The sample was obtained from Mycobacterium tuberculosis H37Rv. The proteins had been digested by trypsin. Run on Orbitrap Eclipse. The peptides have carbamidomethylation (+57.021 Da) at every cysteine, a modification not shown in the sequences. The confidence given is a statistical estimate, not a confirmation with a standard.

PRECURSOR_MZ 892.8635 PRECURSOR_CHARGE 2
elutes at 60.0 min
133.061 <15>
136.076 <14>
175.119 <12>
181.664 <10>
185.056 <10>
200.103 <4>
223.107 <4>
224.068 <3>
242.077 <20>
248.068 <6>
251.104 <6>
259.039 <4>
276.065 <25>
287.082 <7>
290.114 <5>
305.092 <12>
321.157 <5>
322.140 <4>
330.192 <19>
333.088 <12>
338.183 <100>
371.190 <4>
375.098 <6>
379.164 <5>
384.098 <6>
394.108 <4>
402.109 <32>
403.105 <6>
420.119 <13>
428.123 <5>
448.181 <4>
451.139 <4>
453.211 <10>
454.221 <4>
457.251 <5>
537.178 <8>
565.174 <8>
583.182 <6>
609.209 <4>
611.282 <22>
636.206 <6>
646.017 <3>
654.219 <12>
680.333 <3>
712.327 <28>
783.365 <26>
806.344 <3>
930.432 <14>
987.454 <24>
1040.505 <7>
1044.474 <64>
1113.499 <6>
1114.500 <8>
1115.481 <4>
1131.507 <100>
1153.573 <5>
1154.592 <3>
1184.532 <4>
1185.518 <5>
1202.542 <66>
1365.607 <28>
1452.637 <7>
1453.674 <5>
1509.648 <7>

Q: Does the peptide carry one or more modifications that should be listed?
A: The answer is no.

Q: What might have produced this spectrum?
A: DCGSYASGGFATGTDYR
Estimated confidence: 99%
Runners-up: none in contention

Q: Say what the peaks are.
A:
175.12,y1
338.18,y2
453.21,y3
611.28,y5
712.33,y6
783.37,y7
930.43,y8
987.45,y9
1044.47,y10
1131.51,y11
1202.54,y12
1365.61,y13
1452.64,y14
1509.65,y15
276.07,b2
333.09,b3
420.12,b4
583.18,b5
654.22,b6
321.16,y2-NH3
1113.50,y11-H2O
1184.53,y12-H2O
1185.52,y12-NH3
402.11,b4-H2O
565.17,b5-H2O
636.21,b6-H2O
248.07,a2
305.09,a3
223.11,internal SY-CO
251.10,internal SY
322.14,internal SYA
379.16,internal GSYA
136.08,immonium Y
1114.50,y11-H2O M+1

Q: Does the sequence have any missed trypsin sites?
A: Count: 0.

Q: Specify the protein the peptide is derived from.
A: Glucanase (celA1, Q79G13), residues 168 to 184.

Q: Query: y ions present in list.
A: y1, y2, y3, y5, y6, y7, y8, y9, y10, y11, y12, y13, y14 and y15.